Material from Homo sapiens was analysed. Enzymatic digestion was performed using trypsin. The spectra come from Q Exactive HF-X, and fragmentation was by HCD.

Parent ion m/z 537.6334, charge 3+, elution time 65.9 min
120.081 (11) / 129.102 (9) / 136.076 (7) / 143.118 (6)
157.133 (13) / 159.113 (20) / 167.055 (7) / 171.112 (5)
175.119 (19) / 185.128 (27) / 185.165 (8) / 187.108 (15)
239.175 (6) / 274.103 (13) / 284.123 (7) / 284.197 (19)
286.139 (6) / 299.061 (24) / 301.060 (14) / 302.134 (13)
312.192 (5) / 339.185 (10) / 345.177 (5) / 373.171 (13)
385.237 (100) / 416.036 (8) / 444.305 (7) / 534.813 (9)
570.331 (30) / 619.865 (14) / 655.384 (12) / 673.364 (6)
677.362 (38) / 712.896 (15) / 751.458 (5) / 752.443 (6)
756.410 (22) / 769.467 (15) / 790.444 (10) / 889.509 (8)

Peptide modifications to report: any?
None.

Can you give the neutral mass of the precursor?
Subtract 1.00728 from the m/z and multiply the result by 3: 1609.878 Da.

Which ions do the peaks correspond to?
143.118  internal-AV-CO
159.113  a2
171.112  internal-AV
175.119  y1
187.108  b2
274.103  internal-SDA
284.123  b3-H2O
286.139  internal-DAV
302.134  b3
345.177  a4
373.171  b4
385.237  y6++
444.305  y3
534.813  y9++
570.331  y10++
619.865  y11++
655.384  y12++
712.896  y13++
751.458  y6-H2O
752.443  y6-NH3
756.410  y14++
769.467  y6

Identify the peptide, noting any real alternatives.
VSDAVAALDPLDLRR [0.99]
Probably mixed in: LAVLPYELR (2+, m/z 537.32): b2 185.128, b3 284.197, y5 677.362, y6 790.444, y7 889.509